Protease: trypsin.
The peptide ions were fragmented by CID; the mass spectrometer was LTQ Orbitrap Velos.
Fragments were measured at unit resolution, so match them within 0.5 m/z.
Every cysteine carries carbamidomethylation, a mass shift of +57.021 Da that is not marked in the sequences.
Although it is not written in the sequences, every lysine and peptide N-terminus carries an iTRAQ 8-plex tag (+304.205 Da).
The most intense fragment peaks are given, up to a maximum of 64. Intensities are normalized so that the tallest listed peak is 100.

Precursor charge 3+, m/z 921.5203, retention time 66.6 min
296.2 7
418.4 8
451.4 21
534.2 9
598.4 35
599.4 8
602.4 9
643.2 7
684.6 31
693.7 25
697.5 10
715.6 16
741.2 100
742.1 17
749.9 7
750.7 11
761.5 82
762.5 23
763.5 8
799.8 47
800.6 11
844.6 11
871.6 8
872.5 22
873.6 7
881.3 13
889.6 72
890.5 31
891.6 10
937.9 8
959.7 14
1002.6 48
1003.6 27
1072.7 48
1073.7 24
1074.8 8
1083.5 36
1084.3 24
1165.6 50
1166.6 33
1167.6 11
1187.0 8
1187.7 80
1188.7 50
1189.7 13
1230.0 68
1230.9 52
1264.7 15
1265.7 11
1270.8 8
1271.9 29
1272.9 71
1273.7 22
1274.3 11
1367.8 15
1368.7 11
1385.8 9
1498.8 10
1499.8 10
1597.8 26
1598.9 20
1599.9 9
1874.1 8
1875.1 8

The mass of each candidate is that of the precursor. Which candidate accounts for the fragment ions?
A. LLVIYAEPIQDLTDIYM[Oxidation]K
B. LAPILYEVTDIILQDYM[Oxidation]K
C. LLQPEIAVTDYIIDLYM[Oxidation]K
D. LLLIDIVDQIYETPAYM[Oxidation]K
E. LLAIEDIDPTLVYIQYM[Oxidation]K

The answer is E. Matching the b and y ions to the spectrum gives 5 for A, 5 for B, 5 for C, 8 for D and 18 for E.

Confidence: 0.99
Peak assignments: {"b1": 418.4, "y1": 451.4, "y2": 598.4, "y2+i": 599.4, "b3": 602.4, "b9^2": 643.2, "b10-H2O^2": 684.6, "b10^2": 693.7, "b4-H2O": 697.5, "b4": 715.6, "b11-H2O^2": 741.2, "b11^2": 749.9, "y3": 761.5, "y3+i": 762.5, "b12^2": 799.8, "b5": 844.6, "y4-H2O": 871.6, "b13^2": 881.3, "y4": 889.6, "y4+i": 890.5, "b14^2": 937.9, "b6": 959.7, "y5": 1002.6, "y5+i": 1003.6, "b7": 1072.7, "b7+i": 1073.7, "b16^2": 1083.5, "y6": 1165.6, "y6+i": 1166.6, "b8": 1187.7, "b8+i": 1188.7, "y7": 1264.7, "y7+i": 1265.7, "b10-H2O": 1367.8, "b10-H2O+i": 1368.7, "b10": 1385.8, "b11": 1498.8, "b11+i": 1499.8, "b12": 1597.8, "b12+i": 1598.9, "b14": 1874.1, "b14+i": 1875.1}